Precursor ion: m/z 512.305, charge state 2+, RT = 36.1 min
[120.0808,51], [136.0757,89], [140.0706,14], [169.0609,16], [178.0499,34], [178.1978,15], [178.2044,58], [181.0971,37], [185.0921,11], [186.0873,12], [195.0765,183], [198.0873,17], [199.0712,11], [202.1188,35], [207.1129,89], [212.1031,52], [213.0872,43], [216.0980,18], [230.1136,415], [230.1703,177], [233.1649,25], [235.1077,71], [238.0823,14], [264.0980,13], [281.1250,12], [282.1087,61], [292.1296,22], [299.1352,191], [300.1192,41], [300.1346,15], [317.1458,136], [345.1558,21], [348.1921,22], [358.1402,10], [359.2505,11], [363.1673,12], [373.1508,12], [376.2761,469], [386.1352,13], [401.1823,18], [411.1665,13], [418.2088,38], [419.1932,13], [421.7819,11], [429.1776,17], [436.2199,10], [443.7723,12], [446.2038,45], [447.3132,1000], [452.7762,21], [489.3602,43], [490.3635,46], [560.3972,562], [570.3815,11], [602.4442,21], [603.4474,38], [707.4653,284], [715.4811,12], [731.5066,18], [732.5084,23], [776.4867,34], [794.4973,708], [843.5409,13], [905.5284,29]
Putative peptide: TQSFIAK(+229.16) [confident]
Chemical formula: C44[13C]4H79N10[15N]O13 | Intensity explained: 81% | Order taken from the database: T1-Q2
Fragment annotation: 120.0808 (immonium F); 198.0873 (QS-H2O internal); 202.1188 (a2); 207.1129 (SF-CO internal); 212.1031 (b2-H2O); 213.0872 (b2-NH3); 216.0980 (QS internal); 230.1136 (b2); 230.1703 (intact tag); 235.1077 (SF internal); 299.1352 (b3-H2O); 300.1192 (b3-NH3); 317.1458 (b3); 345.1558 (QSF-H2O internal); 348.1921 (SFI internal); 359.2505 (y1-NH3); 363.1673 (QSF internal); 376.2761 (y1); 446.2038 (b4-H2O); 447.3132 (y2); 452.7762 (y6-H2O^2+); 560.3972 (y3); 707.4653 (y4); 776.4867 (y5-H2O); 794.4973 (y5); 905.5284 (y6-NH3)

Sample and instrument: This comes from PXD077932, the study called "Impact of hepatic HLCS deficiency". Taxon: Mus musculus. Study of how liver-specific loss of the biotin ligase Hlcs, which removes all biotin-dependent carboxylation, changes the liver proteome. Livers of 24 h fasted Hlcs floxed mice injected with eGFP (control) or iCre virus were pooled in one TMT 10-plex set and fractionated into 24 fractions. Conditions of this sample: run type: fraction series; material: liver; genotype: Hlcs floxed; time: 24 h fasted; tmt mix: eGFP-injected control and iCre-injected Hlcs liver knockout; fraction: 15. Protease for the digest: trypsin. Recorded with HCD fragmentation (instrument: Orbitrap Fusion Lumos).